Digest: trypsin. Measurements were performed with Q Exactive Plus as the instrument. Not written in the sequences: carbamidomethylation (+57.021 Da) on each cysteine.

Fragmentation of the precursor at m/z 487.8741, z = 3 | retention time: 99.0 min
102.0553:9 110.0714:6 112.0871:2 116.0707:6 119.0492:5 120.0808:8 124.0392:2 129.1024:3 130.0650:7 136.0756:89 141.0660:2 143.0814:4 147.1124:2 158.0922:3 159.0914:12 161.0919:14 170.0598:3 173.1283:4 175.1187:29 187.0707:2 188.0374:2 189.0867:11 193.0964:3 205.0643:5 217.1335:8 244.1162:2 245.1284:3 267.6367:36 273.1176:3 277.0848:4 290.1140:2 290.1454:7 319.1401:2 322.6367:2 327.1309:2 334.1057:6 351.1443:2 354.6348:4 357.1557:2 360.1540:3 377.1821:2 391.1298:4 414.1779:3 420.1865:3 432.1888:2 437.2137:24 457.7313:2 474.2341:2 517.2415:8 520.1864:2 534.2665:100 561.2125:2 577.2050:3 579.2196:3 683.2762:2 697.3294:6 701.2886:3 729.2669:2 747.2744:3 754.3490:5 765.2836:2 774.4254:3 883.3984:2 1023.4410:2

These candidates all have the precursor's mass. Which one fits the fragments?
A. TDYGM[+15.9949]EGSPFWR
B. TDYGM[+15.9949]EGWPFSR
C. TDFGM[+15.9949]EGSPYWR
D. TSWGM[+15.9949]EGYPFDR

D - TSWGM[+15.9949]EGYPFDR. For the b and y ions, the match counts are 1 for A, 1 for B, 1 for C and 12 for D.

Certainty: 0.99
Explained peaks: 102.06 E immonium | 112.09 R-NH3 immonium | 120.08 F immonium | 136.08 Y immonium | 158.09 y1-NH3 | 159.09 W immonium | 161.09 a2 | 175.12 y1 | 187.07 internal EG | 189.09 b2 | 205.06 internal GM[+15.9949] | 217.13 internal PF-CO | 245.13 internal PF | 267.64 y4(2+) | 273.12 y2-NH3 | 277.08 internal M[+15.9949]E | 290.15 y2 | 334.11 internal GM[+15.9949]E | 357.16 b3-H2O | 360.15 internal PFD | 391.13 internal GM[+15.9949]EG | 414.18 b4-H2O | 420.19 y3-NH3 | 432.19 b4 | 437.21 y3 | 517.24 y4-NH3 | 520.19 internal WGM[+15.9949]E | 534.27 y4 | 561.21 b5-H2O | 579.22 b5 | 697.33 y5 | 701.29 b7-CH4SO | 747.27 b7-H2O | 754.35 y6 | 765.28 b7 | 883.40 y7